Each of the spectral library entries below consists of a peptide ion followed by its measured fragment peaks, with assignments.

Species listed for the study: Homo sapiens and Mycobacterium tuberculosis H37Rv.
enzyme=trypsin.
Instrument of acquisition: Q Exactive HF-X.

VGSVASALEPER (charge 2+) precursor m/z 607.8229
100.684 : 8.4
108.461 : 8.9
110.071 : 16.7
119.086 : 8.1
120.081 : 13.6
125.660 : 8.7
129.102 : 28.9 a2+
130.086 : 14.7
133.061 : 21.6
136.075 : 80.1
141.102 : 10.9
147.113 : 14.1
154.467 : 9.1
157.097 : 31.9 b2+
159.113 : 10.0 internal-SV-CO
165.054 : 11.5
168.510 : 8.8
170.829 : 8.9
171.113 : 11.1 internal-VA
175.119 : 19.0 y1+
182.081 : 20.0
185.165 : 20.2
187.108 : 13.3 internal-SV
201.124 : 9.5
216.098 : 12.6
217.212 : 11.8
226.119 : 39.6 b3-H2O+
235.144 : 19.4
244.129 : 26.6 b3+
248.159 : 10.4
283.453 : 9.2
297.155 : 20.9
297.191 : 13.3
315.166 : 15.6 internal-GSVA
315.201 : 13.8
325.186 : 13.4 b4-H2O+
341.154 : 10.1
347.003 : 9.9
384.188 : 10.9 y3-NH3+
401.212 : 48.2 y3+
414.679 : 9.8
460.226 : 9.4
494.689 : 10.4
530.257 : 12.5 y4+
572.965 : 12.3
621.926 : 10.1
643.341 : 42.7 y5+
670.357 : 10.6
689.319 : 15.4
714.378 : 41.5 y6+
801.410 : 82.8 y7+
802.295 : 19.1
820.304 : 13.4
830.179 : 10.1
837.331 : 14.8
872.446 : 100.0 y8+
971.513 : 17.9 y9+
988.474 : 12.2
1016.367 : 10.3
1115.559 : 13.2 y11+
1117.772 : 14.8
1155.637 : 10.9
Reliability: 99%

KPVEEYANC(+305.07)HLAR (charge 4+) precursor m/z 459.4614
102.055 : 40.7 immonium E
110.072 : 17.6 immonium H
120.081 : 7.3
124.039 : 13.9
129.102 : 70.1
130.050 : 5.9
130.086 : 15.4
136.076 : 100.0 immonium Y
141.066 : 43.2
147.113 : 20.6
159.076 : 48.5
169.133 : 25.1 internal-PV-CO
175.087 : 6.8
175.119 : 23.9 y1+
187.071 : 20.9
197.128 : 14.7 internal-PV
201.123 : 8.8 internal-VE-CO
207.113 : 5.4
226.155 : 11.6 b2+
229.118 : 5.1 internal-VE
244.165 : 5.2
246.156 : 22.7 y2+
248.653 : 5.3 y4++
307.212 : 10.3 b3-H2O+
325.223 : 13.3 b3+
326.170 : 10.1 internal-PVE
328.695 : 21.4
359.240 : 20.2 y3+
359.661 : 4.5
378.659 : 7.8
416.681 : 9.7
436.256 : 9.9 b4-H2O+
452.200 : 13.6
452.695 : 9.4 y5++
454.266 : 13.6 b4+
455.213 : 9.5 internal-PVEE
472.198 : 6.0
496.299 : 17.1 y4+
507.559 : 8.2
507.715 : 9.3
509.712 : 10.6 y6++
533.732 : 8.3
536.721 : 5.2 y7-NH3++
544.254 : 5.0
544.583 : 13.3
545.230 : 22.9 y7++
550.257 : 12.1
565.293 : 6.2 b5-H2O+
572.248 : 7.2
583.308 : 32.5 b5+
589.247 : 11.8
599.373 : 4.7
626.763 : 9.5 y8++
653.767 : 5.5
662.776 : 6.2
712.309 : 5.9
718.311 : 8.6
746.372 : 10.3 b6+
760.834 : 11.2
832.354 : 11.6
903.391 : 12.0
904.382 : 8.1 y5+
1066.458 : 6.6
1324.538 : 5.0
Reliability: 90%

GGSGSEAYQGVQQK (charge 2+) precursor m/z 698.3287
101.071 : 18.0 immonium Q
112.922 : 14.5
121.291 : 19.1
125.667 : 13.5
129.102 : 22.3 y1-H2O+
129.262 : 13.9
129.441 : 16.6
147.113 : 21.8 y1+
148.593 : 18.4
151.170 : 14.3
154.750 : 16.0
172.336 : 15.0
183.253 : 15.2
223.108 : 17.5
230.629 : 18.8
241.093 : 21.6 b4-H2O+
258.145 : 36.8 y2-NH3+
303.423 : 19.1
328.127 : 27.7 b5-H2O+
385.220 : 28.9 y3-H2O+
386.203 : 50.7 y3-NH3+
403.230 : 25.9 y3+
439.157 : 25.6
457.167 : 23.2 b6-H2O+
510.198 : 22.5
528.205 : 27.6 b7-H2O+
559.321 : 84.6 y5+
669.367 : 21.7
670.358 : 25.2 y6-NH3+
687.379 : 56.0 y6+
850.443 : 100.0 y7+
906.643 : 16.1
921.476 : 93.7 y8+
956.163 : 17.1
982.788 : 18.0
1050.523 : 45.9 y9+
1137.556 : 22.1 y10+
1240.382 : 17.7
1300.796 : 20.3
Reliability: 99%